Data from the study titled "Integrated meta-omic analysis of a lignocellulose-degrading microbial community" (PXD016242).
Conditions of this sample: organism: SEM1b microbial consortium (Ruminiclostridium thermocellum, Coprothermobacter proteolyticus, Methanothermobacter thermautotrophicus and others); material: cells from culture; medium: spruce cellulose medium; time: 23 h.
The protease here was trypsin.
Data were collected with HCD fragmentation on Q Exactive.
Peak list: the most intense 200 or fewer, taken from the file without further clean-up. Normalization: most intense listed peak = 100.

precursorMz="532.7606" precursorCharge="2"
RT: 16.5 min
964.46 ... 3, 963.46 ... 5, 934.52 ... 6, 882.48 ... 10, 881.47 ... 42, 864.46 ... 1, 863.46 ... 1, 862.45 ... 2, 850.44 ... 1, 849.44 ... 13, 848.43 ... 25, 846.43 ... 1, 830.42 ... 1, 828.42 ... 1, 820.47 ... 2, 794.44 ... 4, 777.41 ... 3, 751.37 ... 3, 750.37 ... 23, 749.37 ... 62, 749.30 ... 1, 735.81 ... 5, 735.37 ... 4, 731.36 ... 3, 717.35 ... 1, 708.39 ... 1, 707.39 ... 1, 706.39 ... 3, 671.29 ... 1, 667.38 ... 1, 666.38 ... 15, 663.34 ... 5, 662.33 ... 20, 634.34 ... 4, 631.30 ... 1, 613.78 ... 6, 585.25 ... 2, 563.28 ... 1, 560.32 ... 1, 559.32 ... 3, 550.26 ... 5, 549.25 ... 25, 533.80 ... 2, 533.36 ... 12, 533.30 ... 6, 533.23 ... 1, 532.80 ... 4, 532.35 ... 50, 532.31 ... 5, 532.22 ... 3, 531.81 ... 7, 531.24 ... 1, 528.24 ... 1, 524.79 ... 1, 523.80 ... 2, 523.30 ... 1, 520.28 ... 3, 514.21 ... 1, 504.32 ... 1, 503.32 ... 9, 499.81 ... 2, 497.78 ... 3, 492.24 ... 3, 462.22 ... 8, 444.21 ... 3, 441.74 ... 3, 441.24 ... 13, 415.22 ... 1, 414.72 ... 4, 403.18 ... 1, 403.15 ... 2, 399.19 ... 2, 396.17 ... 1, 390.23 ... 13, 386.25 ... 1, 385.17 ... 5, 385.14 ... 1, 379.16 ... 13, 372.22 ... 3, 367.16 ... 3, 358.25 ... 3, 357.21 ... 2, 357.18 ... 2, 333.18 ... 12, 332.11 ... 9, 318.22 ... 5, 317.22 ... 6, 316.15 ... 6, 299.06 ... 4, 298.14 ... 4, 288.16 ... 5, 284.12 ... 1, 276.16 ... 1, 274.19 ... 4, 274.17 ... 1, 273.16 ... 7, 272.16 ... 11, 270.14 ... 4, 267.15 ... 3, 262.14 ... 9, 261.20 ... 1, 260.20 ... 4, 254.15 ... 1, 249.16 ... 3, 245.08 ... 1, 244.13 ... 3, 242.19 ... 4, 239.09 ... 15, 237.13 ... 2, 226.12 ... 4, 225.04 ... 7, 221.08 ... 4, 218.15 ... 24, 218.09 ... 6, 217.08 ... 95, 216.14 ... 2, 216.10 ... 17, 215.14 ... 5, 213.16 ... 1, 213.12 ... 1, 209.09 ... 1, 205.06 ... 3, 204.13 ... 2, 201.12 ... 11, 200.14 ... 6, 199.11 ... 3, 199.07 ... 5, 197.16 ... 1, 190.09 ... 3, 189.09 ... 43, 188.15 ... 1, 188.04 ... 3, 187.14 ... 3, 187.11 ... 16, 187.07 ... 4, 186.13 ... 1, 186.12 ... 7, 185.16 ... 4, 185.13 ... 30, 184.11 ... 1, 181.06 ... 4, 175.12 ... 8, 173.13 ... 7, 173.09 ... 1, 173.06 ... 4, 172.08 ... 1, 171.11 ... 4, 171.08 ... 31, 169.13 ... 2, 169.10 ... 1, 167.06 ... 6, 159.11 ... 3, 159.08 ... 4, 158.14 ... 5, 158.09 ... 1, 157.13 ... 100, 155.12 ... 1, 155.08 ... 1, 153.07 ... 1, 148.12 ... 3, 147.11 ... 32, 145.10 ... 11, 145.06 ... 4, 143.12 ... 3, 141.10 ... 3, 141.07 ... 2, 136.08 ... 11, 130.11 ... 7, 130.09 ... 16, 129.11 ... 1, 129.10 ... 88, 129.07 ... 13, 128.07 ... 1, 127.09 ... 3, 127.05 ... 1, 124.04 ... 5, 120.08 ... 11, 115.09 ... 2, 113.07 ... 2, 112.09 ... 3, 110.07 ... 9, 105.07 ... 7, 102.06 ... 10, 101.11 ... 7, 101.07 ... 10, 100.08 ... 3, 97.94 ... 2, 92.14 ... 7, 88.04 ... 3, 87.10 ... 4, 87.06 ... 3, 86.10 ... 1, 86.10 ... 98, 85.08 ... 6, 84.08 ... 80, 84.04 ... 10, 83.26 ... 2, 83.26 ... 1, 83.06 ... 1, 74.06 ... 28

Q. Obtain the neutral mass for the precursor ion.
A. In daltons, 1063.507, from (m/z − 1.00728) × 2.

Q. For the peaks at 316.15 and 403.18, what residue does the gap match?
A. The residue matching the gap of 87.03 is serine (S), residue mass 87.03.

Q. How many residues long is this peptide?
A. 10 residues in total.

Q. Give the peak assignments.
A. 147.11 [y1 +K], 218.15 [y2 +A], 333.18 [y3 +D], 462.22 [y4 +E], 549.25 [y5 +S], 662.33 [y6 +L], 749.37 [y7 +S], 848.43 [y8 +V], 963.46 [y9 +D], 217.08 [b2 +TD], 316.15 [b3 +V], 403.18 [b4 +S], 129.10 [y1-H2O], 130.09 [y1-NH3], 200.14 [y2-H2O], 201.12 [y2-NH3], 444.21 [y4-H2O], 731.36 [y7-H2O], 830.42 [y8-H2O], 199.07 [b2-H2O], 298.14 [b3-H2O], 385.17 [b4-H2O], 74.06 [a1], 189.09 [a2], 288.16 [a3], 332.11 [int(SED)], 403.15 [int(SEDA)], 415.22 [int(DVSL)], 84.04 [immonium E-H2O], 84.08 [immonium K-NH3], 86.10 [immonium L/I], 88.04 [immonium D], 101.11 [immonium K], 102.06 [immonium E], 85.08 [immonium K-NH3+i], 87.10 [immonium L/I+i], 130.11 [y1-H2O+i], 148.12 [y1+i], 190.09 [a2+i], 218.09 [b2+i], 550.26 [y5+i], 663.34 [y6+i], 750.37 [y7+i], 751.37 [y7+2i], 849.44 [y8+i], 850.44 [y8+2i], 964.46 [y9+i]

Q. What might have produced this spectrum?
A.
* TDVSLSEDAK: 0.99